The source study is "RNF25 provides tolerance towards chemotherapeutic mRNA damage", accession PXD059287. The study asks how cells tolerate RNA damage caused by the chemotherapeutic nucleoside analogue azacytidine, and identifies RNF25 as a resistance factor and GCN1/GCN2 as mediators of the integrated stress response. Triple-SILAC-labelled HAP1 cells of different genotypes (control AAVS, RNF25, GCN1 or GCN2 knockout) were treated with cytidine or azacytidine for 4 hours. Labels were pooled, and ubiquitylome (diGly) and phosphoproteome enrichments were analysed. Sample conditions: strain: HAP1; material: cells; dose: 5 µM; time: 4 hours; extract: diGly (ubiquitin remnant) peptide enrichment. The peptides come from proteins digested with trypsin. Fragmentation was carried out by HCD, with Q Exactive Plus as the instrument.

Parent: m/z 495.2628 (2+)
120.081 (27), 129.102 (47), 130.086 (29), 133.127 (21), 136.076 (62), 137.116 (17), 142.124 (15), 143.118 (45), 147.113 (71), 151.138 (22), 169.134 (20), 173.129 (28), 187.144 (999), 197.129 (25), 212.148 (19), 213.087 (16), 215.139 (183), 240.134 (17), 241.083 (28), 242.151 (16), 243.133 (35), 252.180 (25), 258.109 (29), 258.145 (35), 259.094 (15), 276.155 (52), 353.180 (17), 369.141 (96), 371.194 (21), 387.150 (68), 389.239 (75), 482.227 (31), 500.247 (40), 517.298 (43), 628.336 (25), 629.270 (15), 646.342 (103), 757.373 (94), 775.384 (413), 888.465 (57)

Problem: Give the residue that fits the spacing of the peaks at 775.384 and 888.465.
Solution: The residue mass of leucine or isoleucine (L/I) is 113.084, which matches the gap of 113.081.

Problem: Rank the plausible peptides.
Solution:
#1 TLQ(deam)EQLEK (confidence 99%)

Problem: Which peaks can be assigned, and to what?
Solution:
| m/z | ion |
|---|---|
| 147.113 | y1 |
| 276.155 | y2 |
| 389.239 | y3 |
| 517.298 | y4 |
| 646.342 | y5 |
| 775.384 | y6 |
| 888.465 | y7 |
| 215.139 | b2 |
| 129.102 | y1-H2O |
| 130.086 | y1-NH3 |
| 258.145 | y2-H2O |
| 628.336 | y5-H2O |
| 757.373 | y6-H2O |
| 197.129 | b2-H2O |
| 187.144 | a2 |
| 241.083 | int Q(deam)E-H2O |
| 242.151 | int QL |
| 243.133 | int LQ(deam) |
| 258.109 | int EQ |
| 259.094 | int Q(deam)E |
| 353.180 | int EQL-H2O |
| 369.141 | int Q(deam)EQ-H2O |
| 371.194 | int EQL |
| 387.150 | int Q(deam)EQ |

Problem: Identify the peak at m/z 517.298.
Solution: What appears at m/z 517.298 is y4, namely the last 4 residues (QLEK), charge 1+.

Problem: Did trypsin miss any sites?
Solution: No missed sites.

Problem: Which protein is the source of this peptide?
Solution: Pinin (PNN, Q9H307), residues 7 to 14.